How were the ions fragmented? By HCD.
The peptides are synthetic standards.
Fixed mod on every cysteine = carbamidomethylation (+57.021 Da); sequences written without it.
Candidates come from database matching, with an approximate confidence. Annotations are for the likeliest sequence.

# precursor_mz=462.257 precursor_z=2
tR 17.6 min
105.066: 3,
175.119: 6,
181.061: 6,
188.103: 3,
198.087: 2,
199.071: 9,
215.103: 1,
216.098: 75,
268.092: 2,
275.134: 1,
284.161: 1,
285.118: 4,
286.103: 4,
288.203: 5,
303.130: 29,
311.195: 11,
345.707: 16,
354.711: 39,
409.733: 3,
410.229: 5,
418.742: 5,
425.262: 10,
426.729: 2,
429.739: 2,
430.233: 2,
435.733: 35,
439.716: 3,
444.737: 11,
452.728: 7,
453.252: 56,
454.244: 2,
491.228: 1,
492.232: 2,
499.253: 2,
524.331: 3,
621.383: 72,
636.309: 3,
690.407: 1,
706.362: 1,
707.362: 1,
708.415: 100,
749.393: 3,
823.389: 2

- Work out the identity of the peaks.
  175.12 is y1; 288.20 is y2; 425.26 is y3; 524.33 is y4; 621.38 is y5; 311.20 is y5++; 708.42 is y6; 354.71 is y6++; 418.74 is y7++; 216.10 is b2; 303.13 is b3; 499.25 is b5; 636.31 is b6; 749.39 is b7; 690.41 is y6-H2O; 345.71 is y6-H2O++; 409.73 is y7-H2O++; 410.23 is y7-NH3++; 198.09 is b2-H2O; 199.07 is b2-NH3; 285.12 is b3-H2O; 286.10 is b3-NH3; 188.10 is a2; 275.13 is a3; 453.25 is p-H2O++; 284.16 is internal SPV

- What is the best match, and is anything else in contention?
  SQSPVHLR
Chance of being right: 0.99

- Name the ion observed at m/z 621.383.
  At m/z 621.383: y5, corresponding to the last 5 residues (PVHLR), charge 1+.